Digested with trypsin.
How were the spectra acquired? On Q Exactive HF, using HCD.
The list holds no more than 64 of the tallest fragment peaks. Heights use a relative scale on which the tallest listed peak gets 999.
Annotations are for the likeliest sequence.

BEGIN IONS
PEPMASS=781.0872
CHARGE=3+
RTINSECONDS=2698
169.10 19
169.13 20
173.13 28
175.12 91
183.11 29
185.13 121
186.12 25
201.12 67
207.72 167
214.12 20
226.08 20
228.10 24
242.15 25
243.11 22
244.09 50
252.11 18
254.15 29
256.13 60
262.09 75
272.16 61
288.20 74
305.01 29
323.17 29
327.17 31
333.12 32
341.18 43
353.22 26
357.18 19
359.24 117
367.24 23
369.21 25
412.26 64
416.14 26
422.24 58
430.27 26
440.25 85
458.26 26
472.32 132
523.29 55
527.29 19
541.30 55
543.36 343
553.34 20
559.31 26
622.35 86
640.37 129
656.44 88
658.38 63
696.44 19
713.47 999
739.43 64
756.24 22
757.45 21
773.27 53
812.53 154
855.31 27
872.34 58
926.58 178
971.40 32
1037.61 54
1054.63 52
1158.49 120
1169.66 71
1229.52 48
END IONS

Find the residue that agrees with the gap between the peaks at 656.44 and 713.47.
The interval measures 57.03 and matches glycine (G), residue mass 57.02.

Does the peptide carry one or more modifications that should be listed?
The answer is no.

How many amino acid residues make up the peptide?
Length: 23 residues.

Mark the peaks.
y1 +R 175.12, y2 +L 288.20, y3 +A 359.24, y4 +L 472.32, y5 +A 543.36, y6 +I 656.44, y7 +G 713.47, y8 +V 812.53, y9 +N 926.58, y10 +Q 1054.63, y11 +D 1169.66, b2 +AL 185.13, b3 +S 272.16, b5 +SV 458.26, b6 +T 559.31, b7 +V 658.38, b8 +V 757.45, y7-NH3 696.44, y10-NH3 1037.61, b3-H2O 254.15, b4-H2O 341.18, b5-H2O 440.25, b6-H2O 541.30, b7-H2O 640.37, b8-H2O 739.43, a5 430.27, int LS-CO 173.13, int LS-H2O 183.11, int NV-CO 186.12, int LS 201.12, int NV 214.12, int NE-H2O 226.08, int GIA 242.15, int QN 243.11, int NE 244.09, int GDNE 416.14

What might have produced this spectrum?
ALSSVTVVGDNEDQNVGIALALR, highly likely

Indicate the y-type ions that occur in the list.
y1, y2, y3, y4, y5, y6, y7, y8, y9, y10 and y11.

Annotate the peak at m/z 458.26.
The ion b5 accounts for m/z 458.26: the first 5 residues (ALSSV), charge 1+.

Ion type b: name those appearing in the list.
b2, b3, b5, b6, b7 and b8.